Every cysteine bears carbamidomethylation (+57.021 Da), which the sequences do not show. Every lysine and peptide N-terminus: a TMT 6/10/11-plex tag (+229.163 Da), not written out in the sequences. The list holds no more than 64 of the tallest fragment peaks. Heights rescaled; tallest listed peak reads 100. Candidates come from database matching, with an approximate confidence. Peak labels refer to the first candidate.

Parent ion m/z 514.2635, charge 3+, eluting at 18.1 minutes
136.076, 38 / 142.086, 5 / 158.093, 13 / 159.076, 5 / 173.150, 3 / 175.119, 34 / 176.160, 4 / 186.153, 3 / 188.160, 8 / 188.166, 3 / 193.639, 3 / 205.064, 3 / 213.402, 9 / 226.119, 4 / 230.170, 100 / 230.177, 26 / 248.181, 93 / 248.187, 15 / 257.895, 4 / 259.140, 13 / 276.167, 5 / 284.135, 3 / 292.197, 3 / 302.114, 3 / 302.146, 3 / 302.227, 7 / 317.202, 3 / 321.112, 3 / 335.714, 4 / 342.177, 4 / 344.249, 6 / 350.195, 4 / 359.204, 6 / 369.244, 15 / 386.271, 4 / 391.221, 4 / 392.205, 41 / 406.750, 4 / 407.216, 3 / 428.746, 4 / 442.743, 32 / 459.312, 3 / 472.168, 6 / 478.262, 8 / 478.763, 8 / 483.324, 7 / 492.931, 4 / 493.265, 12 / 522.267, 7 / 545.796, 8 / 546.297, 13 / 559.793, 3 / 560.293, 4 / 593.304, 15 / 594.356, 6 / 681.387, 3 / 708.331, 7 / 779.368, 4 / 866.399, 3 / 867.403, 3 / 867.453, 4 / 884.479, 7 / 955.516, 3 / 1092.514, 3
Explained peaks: 175.119 (y1 +R) | 276.167 (y2 +T) | 386.271 (b1 +R) | 193.639 (b1 2+) | 483.324 (b2 +P) | 884.479 (b6) | 442.743 (b6 2+) | 955.516 (b7 +A) | 478.262 (b7 2+) | 559.793 (b8 2+ +Y) | 158.093 (y1-NH3) | 259.140 (y2-NH3) | 359.204 (y3-CH4SO) | 522.267 (y4-CH4SO) | 593.304 (y5-CH4SO) | 708.331 (y6-CH4SO) | 779.368 (y7-CH4SO) | 866.399 (y8-CH4SO) | 594.356 (b3-NH3) | 681.387 (b4-NH3) | 867.453 (b6-NH3) | 492.931 (parent-CH4SO 3+) | 136.076 (Imm-Y) | 230.170 (cleaved tag) | 478.763 (b7 2+ isotope) | 560.293 (b8 2+ isotope) | 867.403 (y8-CH4SO isotope)
Assignment: RPQSADAYM[Oxidation]TR (confident)
Mods: oxidation on M9; Formula: C61[13C]4H106N19[15N]O21S; Monoisotopic mass: 1539.7667 Da; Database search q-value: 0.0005; Source protein: WD repeat-containing protein 47 (Wdr47, Q8CGF6); Observed mass: 1539.769 Da; Order not shown by the fragments: Q3-D6

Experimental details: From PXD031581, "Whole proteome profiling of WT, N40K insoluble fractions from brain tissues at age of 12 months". Organism of origin: Mus musculus. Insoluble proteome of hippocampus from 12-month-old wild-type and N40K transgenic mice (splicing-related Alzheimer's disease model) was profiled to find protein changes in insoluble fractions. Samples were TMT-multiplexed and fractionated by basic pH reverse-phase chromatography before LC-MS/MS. The sample: run type: fraction series; material: hippocampus; time: 12 months of age; extract: RIPA-insoluble fraction (8 M urea, 2% SDS); tmt mix: wild type and N40K transgenic; fraction: 32. enzyme=trypsin. Instrument: Q Exactive HF; fragmentation: HCD.